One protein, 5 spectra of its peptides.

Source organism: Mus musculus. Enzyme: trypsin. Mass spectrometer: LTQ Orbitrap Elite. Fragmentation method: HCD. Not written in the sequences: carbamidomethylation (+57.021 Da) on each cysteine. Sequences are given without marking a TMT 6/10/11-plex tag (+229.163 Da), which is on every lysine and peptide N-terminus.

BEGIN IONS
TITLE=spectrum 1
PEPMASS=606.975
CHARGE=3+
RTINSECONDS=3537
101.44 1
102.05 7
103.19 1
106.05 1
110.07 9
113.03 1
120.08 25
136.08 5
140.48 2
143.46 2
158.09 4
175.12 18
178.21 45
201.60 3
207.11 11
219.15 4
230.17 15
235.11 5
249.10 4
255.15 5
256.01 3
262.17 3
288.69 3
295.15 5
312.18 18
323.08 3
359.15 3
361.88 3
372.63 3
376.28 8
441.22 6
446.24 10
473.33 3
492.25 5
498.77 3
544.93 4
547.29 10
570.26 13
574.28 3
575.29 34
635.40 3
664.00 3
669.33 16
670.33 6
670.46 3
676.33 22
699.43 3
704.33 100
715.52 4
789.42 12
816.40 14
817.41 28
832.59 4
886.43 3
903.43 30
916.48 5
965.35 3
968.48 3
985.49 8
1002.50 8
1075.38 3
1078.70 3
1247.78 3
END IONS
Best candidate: SEEEIVSFVEEHR 0.99
Marked peaks: 704.33: b4 | 575.29: b3 | 903.43: y7 | 817.41: b5 | 120.08: Imm-F | 676.33: a4 | 312.18: y2 | 175.12: y1 | 669.33: y5 | 230.17: cleaved tag | 816.40: y6 | 570.26: y4 | 789.42: a5 | 207.11: int(SF-CO) | 446.24: b2 | 547.29: a3 | 110.07: Imm-H | 985.49: b7-H2O | 1002.50: y8 | 102.05: Imm-E | 441.22: y3 | 235.11: int(SF) | 295.15: y2-NH3 | 916.48: b6 | 158.09: y1-NH3

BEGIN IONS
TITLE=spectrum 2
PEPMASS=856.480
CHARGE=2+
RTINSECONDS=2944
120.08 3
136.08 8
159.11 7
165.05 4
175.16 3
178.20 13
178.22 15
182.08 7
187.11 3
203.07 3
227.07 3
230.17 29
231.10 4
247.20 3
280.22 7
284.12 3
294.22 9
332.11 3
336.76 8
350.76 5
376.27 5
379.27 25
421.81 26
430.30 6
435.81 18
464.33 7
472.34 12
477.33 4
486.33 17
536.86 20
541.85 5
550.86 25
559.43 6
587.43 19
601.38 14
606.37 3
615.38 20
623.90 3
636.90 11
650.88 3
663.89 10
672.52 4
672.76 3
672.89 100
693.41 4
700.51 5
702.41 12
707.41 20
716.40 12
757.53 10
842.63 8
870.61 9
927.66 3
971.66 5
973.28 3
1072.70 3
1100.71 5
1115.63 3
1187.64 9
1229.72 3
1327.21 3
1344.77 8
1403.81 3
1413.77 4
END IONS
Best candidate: KLGLTEEDSVY 0.99
Marked peaks: 672.89: b8++ | 230.17: cleaved tag | 550.86: b6++ | 707.41: b9-H2O++ | 615.38: b7++ | 587.43: b1 | 486.33: b5++ | 716.40: b9++ | 757.53: b3 | 663.89: b8-H2O++ | 870.61: b4 | 842.63: a4 | 1344.77: b8 | 136.08: Imm-Y | 159.11: int(SV-CO) | 182.08: y1 | 559.43: a1 | 700.51: b2 | 971.66: b5 | 541.85: b6-H2O++ | 1100.71: b6 | 231.10: int(TE) | 672.52: a2 | 477.33: b5-H2O++ | 606.37: b7-H2O++ | 203.07: int(DS) | 187.11: int(SV) | 332.11: int(EDS)

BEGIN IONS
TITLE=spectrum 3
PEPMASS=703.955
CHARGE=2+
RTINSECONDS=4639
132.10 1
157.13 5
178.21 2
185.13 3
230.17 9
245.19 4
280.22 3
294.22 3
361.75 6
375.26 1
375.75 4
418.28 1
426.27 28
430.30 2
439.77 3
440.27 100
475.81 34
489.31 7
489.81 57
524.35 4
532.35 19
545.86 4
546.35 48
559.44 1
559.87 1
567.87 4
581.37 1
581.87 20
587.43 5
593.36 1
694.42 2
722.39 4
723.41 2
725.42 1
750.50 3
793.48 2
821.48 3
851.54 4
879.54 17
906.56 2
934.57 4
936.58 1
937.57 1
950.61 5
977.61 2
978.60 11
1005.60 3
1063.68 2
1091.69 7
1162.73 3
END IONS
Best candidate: KYEVLALL 0.99
Marked peaks: 489.81: b4++ | 546.35: b5++ | 581.87: b6++ | 879.54: b3 | 978.60: b4 | 230.17: cleaved tag | 1091.69: b5 | 587.43: b1 | 950.61: a4 | 851.54: a3 | 245.19: y2 | 1162.73: b6 | 750.50: b2 | 559.44: a1 | 132.10: y1

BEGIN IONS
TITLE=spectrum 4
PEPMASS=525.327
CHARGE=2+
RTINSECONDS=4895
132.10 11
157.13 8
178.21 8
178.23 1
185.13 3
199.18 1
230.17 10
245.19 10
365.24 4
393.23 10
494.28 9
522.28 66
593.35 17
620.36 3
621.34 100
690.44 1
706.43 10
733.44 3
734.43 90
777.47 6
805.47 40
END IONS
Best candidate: YEVLALL 0.99
Marked peaks: 621.34: b3 | 734.43: b4 | 522.28: b2 | 805.47: b5 | 593.35: a3 | 132.10: y1 | 245.19: y2 | 393.23: b1 | 706.43: a4 | 230.17: cleaved tag | 494.28: a2 | 157.13: int(LA-CO) | 777.47: a5 | 365.24: a1 | 185.13: int(LA)

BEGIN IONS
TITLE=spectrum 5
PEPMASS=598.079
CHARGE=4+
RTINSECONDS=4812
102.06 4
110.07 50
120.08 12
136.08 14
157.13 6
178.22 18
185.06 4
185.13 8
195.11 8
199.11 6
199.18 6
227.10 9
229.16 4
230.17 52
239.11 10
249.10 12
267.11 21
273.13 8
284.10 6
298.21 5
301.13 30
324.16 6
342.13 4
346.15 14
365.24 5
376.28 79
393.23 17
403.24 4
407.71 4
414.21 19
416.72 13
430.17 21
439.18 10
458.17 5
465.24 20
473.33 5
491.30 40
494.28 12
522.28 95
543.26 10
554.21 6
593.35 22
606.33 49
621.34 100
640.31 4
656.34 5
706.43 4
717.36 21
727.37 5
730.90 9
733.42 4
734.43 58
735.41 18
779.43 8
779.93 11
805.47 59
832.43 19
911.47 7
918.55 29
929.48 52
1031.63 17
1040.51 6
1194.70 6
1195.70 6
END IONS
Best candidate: YEVLALLYHEPPEDDK 0.90
Marked peaks: 621.34: b3 | 522.28: b2 | 376.28: y1 | 805.47: b5 | 734.43: b4 | 230.17: cleaved tag | 929.48: y6 | 110.07: Imm-H | 606.33: y3 | 491.30: y2 | 301.13: int(YH) | 918.55: b6 | 593.35: a3 | 267.11: int(HE) | 430.17: int(YHE) | 717.36: y4-H2O | 465.24: y6++ | 832.43: y5 | 414.21: int(LYH) | 1031.63: b7 | 393.23: b1 | 136.08: Imm-Y | 416.72: y5++ | 249.10: int(HE-H2O) | 494.28: a2 | 779.93: b11++ isotope | 543.26: int(LYHE) | 239.11: int(HE-CO) | 439.18: int(PPED) | 227.10: int(EP) | 730.90: b10++ | 779.43: b11++ | 185.13: int(LA) | 273.13: int(YH-CO) | 195.11: int(PP) | 911.47: y6-H2O | 324.16: int(EPP) | 157.13: int(LA-CO) | 1195.70: b8 isotope | 1194.70: b8 | 199.11: int(EP-CO) | 554.21: int(PPEDD) | 1040.51: y7-H2O | 298.21: int(LAL) | 365.24: a1 | 102.06: Imm-E | 407.71: y5-H2O++ | 706.43: a4 | 342.13: int(PED)

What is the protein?
Calsequestrin-1 (Casq1, O09165).

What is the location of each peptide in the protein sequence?
KYEVLALL (63-70), YEVLALL (64-70), YEVLALLYHEPPEDDK (64-79), KLGLTEEDSVY (120-130), SEEEIVSFVEEHR (248-260).

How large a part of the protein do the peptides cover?
The peptides cover 41 of the 405 residues, i.e. 10%.